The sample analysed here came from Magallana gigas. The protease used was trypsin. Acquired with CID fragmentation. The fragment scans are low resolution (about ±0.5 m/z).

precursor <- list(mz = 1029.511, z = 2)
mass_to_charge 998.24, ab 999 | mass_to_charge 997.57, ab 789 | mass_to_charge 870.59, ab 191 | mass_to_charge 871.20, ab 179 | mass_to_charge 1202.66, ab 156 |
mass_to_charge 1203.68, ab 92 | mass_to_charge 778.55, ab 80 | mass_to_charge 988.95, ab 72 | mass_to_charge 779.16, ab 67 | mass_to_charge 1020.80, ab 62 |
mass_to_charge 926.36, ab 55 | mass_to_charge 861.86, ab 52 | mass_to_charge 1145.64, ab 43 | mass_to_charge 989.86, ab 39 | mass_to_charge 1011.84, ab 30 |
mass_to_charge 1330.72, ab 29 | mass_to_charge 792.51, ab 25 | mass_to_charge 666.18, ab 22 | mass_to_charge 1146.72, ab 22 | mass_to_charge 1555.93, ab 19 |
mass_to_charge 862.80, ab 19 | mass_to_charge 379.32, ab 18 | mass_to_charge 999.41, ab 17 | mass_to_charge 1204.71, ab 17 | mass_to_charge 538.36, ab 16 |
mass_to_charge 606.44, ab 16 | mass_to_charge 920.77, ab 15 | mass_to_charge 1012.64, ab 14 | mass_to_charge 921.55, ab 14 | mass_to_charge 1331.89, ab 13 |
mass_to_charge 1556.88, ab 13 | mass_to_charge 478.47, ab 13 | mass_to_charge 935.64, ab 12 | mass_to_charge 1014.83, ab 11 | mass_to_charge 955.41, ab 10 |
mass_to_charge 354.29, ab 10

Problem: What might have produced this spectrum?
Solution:
1. [Acetyl]-M[Oxidation]EPSPQKGPQQSVQVFGR (high)

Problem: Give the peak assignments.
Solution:
| m/z | ion |
|---|---|
| 379.32 | y3 +FGR |
| 606.44 | y5 +QV |
| 792.51 | y7 +SV |
| 1145.64 | y10 +PQQ |
| 1202.66 | y11 +G |
| 1330.72 | y12 +K |
| 666.18 | y12 2+ |
| 778.55 | y14 2+ +PQ |
| 870.59 | y16 2+ +PS |
| 1020.80 | p-H2O 2+ |
| 1146.72 | y10 M+1 |
| 1203.68 | y11 M+1 |
| 1331.89 | y12 M+1 |

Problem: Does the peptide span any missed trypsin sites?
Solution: 1, after K7.